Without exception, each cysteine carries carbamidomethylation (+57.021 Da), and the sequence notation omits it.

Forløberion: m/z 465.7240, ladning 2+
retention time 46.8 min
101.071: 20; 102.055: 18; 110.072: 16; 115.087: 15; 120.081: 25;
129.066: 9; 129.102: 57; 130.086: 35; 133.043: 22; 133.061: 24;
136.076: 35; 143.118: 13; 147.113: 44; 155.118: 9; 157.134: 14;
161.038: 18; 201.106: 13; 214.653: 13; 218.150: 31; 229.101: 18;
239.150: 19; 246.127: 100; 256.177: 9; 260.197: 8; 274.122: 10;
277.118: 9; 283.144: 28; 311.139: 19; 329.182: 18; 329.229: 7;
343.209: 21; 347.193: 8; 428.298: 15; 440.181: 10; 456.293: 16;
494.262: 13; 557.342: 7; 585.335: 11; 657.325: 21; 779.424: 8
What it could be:
1. CIYFEAK (0.99)
Modifications: only the fixed ones | Intensity explained: 62% | Protein: Ribosome biogenesis protein BRX1 homolog (Brix1, Q9DCA5) | Residues: 115-121 | Precursor neutral mass: 929.433 Da
Assignments:
mz,ion
147.113,y1
218.150,y2
347.193,y3
494.262,y4
657.325,y5
274.122,b2
129.102,y1-H2O
130.086,y1-NH3
329.182,y3-H2O
133.043,a1
246.127,a2
277.118,int(FE)
283.144,int(YF-CO)
311.139,int(YF)
440.181,int(YFE)
102.055,immonium E
120.081,immonium F
136.076,immonium Y

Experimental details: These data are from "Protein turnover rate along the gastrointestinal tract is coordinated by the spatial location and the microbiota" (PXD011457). Derived from Mus musculus. The digesting enzyme was trypsin. The fragments were produced by HCD.